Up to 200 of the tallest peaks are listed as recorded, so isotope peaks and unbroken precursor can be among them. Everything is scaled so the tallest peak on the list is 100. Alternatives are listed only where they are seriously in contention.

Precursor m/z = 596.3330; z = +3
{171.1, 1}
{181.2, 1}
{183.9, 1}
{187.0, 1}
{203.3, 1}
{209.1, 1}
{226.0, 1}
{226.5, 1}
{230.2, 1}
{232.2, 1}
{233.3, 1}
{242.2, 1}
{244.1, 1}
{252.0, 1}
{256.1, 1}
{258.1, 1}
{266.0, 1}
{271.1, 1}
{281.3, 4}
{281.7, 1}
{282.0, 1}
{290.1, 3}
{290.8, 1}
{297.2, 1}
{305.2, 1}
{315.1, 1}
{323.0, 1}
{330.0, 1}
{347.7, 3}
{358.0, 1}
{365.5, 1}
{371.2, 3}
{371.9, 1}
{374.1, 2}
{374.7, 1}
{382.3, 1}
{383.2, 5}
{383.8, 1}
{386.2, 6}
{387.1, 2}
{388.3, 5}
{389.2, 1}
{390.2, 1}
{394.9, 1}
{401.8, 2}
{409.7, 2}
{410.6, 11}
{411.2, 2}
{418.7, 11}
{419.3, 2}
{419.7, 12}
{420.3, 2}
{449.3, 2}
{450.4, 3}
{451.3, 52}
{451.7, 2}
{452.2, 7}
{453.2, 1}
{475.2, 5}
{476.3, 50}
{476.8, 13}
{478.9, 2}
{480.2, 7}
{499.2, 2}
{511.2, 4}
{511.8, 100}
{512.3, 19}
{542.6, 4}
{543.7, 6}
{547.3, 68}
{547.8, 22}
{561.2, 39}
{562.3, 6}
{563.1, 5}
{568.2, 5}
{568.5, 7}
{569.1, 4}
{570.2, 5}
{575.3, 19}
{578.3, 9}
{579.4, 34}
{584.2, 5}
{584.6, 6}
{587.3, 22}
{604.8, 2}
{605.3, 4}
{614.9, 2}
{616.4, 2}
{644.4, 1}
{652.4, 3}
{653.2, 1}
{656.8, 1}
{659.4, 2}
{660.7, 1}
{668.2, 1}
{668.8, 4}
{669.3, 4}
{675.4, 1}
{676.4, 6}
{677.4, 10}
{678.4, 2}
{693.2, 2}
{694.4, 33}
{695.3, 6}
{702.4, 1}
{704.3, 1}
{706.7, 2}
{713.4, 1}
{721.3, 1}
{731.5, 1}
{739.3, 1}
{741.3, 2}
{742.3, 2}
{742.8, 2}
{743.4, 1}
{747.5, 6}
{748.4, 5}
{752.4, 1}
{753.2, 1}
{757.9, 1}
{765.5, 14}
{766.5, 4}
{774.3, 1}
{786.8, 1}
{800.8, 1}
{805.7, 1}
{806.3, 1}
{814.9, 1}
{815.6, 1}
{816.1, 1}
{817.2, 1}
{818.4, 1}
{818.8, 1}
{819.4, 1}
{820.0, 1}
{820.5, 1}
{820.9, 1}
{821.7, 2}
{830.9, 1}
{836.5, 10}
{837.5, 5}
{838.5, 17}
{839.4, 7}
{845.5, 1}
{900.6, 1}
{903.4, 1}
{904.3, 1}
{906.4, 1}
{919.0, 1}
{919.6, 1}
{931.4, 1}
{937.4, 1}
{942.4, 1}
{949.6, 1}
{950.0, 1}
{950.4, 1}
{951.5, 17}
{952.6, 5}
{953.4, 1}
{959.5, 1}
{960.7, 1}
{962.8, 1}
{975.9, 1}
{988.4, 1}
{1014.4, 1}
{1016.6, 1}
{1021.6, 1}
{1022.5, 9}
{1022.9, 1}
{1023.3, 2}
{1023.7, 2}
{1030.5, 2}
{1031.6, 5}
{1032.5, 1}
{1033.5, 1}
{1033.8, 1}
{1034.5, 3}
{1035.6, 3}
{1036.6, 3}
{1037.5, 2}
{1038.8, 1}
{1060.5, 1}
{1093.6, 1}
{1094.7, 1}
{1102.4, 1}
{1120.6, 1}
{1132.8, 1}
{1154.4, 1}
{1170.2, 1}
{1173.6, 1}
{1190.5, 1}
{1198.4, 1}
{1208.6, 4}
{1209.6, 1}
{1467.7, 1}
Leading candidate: (tmtpro)-M(ox)AESVIAADQK(tmtpro) (confidence 99%)
Mods: a TMTpro tag on the N-terminus, oxidation on M1 and a TMTpro tag on K11
Calculated mass: 1785.9792 Da
Precursor mass error: -1.1 ppm
Share of listed intensity explained: 57%
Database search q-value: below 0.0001
Taxon: Streptomyces formicae
Neutral mass: 1785.977 Da
Assignments:
511.8: b7++
547.3: b8++
451.3: y1+
476.3: b6++
579.4: y2+
694.4: y3+
951.5: b6+
838.5: b5+
765.5: y4+
419.7: b5++
418.7: y5++
836.5: y5+
677.4: y3-NH3+
1022.5: b7+
568.5: y8++
839.4: b5+ 13C
747.5: y4-H2O+
676.4: y3-H2O+
695.3: y3+ 13C
1031.6: y7-NH3+
952.6: b6+ 13C
475.2: y6++
383.2: y4++
837.5: y5+ 13C
766.5: y4+ 13C
1208.6: b9+
652.4: b3+
347.7: y3++
678.4: y3-NH3+ 13C
1032.5: y7-NH3+ 13C
1209.6: b9+ 13C

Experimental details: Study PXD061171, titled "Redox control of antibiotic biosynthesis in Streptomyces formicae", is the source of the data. This sample is of Streptomyces formicae origin. Recorded for this sample: material: whole-cell biomass; medium: SFM agar; time: 5 days growth. Digestion: trypsin. Instrument = Orbitrap Eclipse; fragmentation = CID. Expect fragment mass errors of up to 0.5 m/z.